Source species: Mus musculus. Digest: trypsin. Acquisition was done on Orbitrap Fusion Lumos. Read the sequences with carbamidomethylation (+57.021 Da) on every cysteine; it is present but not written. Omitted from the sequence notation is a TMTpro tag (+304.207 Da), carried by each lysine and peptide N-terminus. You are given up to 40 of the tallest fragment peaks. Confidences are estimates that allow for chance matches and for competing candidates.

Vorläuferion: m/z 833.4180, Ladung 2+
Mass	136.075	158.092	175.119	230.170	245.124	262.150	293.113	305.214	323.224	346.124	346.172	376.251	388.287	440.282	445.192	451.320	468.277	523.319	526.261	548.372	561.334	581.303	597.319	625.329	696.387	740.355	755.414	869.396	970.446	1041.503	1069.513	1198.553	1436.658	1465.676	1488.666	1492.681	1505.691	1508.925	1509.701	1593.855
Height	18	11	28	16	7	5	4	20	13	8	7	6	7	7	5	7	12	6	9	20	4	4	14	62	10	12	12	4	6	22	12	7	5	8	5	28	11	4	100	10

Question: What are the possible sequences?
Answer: YEVTEDVYTSR [near certain]

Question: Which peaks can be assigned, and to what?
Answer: 175.119 [y1 +R]; 262.150 [y2 +S]; 526.261 [y4 +YT]; 625.329 [y5 +V]; 740.355 [y6 +D]; 869.396 [y7 +E]; 970.446 [y8 +T]; 1069.513 [y9 +V]; 1198.553 [y10 +E]; 468.277 [b1 +Y]; 597.319 [b2 +E]; 696.387 [b3 +V]; 1041.503 [b6 +TED]; 158.092 [y1-NH3]; 245.124 [y2-NH3]; 346.172 [y3-NH3]; 440.282 [a1]; 346.124 [internal TED]; 445.192 [internal VTED]; 136.075 [Imm-Y]; 305.214 [tag ion]

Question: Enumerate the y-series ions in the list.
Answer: y1, y2, y4, y5, y6, y7, y8, y9 and y10.

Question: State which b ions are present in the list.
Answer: b1, b2, b3 and b6.

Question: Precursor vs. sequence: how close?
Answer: By calculation the m/z is 833.4182, which means an error of -0.2 ppm.